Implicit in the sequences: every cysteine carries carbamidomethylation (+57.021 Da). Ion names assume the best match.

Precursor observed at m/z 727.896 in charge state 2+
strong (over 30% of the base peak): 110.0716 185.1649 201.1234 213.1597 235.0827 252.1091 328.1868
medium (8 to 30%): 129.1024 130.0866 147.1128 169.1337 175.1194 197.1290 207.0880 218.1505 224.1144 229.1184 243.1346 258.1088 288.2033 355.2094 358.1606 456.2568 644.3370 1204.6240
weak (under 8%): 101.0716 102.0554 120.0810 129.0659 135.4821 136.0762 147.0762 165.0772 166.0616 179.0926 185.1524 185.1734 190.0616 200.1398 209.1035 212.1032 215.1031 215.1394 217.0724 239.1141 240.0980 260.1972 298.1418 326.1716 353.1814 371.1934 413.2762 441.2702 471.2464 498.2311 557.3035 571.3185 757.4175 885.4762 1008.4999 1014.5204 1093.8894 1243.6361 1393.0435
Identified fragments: 101.0716 = imm Q, 102.0554 = imm E, 110.0716 = imm H, 129.1024 = y1-H2O, 130.0866 = y1-NH3, 147.1128 = y1, 185.1649 = a2, 200.1398 = y2-H2O, 201.1234 = y2-NH3, 209.1035 = internal HA, 213.1597 = b2, 215.1031 = internal VD, 215.1394 = internal IE-CO, 218.1505 = y2, 229.1184 = internal DI, 239.1141 = internal TH, 240.0980 = internal EQ-H2O, 243.1346 = internal IE, 258.1088 = internal EQ, 328.1868 = b3, 353.1814 = internal IEQ-H2O, 355.2094 = y3, 358.1606 = internal DIE, 371.1934 = internal IEQ, 413.2762 = a4, 441.2702 = b4, 456.2568 = y4, 557.3035 = y5, 644.3370 = y6, 757.4175 = y7, 885.4762 = y8, 1014.5204 = y9
Hits:
* LVDIEQISTTHAK: 99%
Mods: none
Formula: C63H107N17O22
Theoretical neutral mass: 1453.7777 Da
Protein: DNA-directed RNA polymerase subunit alpha (rpoA, A0A191W6H6)
Organism: Vibrio anguillarum
Observed mass: 1453.777 Da

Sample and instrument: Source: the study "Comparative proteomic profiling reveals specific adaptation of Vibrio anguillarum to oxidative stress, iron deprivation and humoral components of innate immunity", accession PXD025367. The sample is from Vibrio anguillarum. Cultures in LB with 2% salt (LBs20) at 25°C harvested at several OD600 values or grown in M9va with salmon serum; pellet and secretome separated, bead homogenization, TCA precipitation, trypsin digestion, nanoLC-MS/MS on Ultimate 3000 with Q Exactive. Digestion of the proteins employed trypsin. Acquisition details: instrument Q Exactive, fragmentation HCD.